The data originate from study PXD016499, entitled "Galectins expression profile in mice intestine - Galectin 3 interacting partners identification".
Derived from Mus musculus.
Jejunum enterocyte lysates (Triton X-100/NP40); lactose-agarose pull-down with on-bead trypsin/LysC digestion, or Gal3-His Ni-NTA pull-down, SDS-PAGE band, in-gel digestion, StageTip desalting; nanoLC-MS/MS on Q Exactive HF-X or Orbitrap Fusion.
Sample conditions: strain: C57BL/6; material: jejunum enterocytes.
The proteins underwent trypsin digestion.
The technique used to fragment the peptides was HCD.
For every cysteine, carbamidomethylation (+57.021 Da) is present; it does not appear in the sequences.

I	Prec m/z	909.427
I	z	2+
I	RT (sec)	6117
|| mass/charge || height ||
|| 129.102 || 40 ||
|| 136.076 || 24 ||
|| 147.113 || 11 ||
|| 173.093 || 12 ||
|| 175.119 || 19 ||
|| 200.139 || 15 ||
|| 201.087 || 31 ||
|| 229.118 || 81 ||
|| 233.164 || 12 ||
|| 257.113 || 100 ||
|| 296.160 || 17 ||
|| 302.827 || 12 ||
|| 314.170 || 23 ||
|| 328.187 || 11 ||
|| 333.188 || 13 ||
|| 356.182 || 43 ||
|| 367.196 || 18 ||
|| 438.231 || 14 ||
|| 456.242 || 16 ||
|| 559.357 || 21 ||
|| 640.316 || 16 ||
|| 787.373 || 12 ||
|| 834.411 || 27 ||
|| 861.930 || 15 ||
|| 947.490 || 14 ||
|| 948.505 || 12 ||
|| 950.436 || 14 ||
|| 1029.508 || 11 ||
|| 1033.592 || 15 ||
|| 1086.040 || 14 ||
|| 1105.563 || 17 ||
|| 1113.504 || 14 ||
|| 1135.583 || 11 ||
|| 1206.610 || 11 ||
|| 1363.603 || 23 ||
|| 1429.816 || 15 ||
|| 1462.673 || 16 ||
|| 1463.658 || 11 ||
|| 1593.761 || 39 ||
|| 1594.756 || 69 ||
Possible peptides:
* [Acetyl]-DVVVSYYYFYQMAK [fair, 80%]
* something else [speculative, 20%]
Identified fragments: 129.102 y1-H2O, 136.076 imm. Y, 147.113 y1, 200.139 y2-H2O, 229.118 a2, 257.113 b2, 328.187 a3, 356.182 b3, 640.316 y5, 787.373 y6, 950.436 y7, 1113.504 y8, 1363.603 y10, 1462.673 y11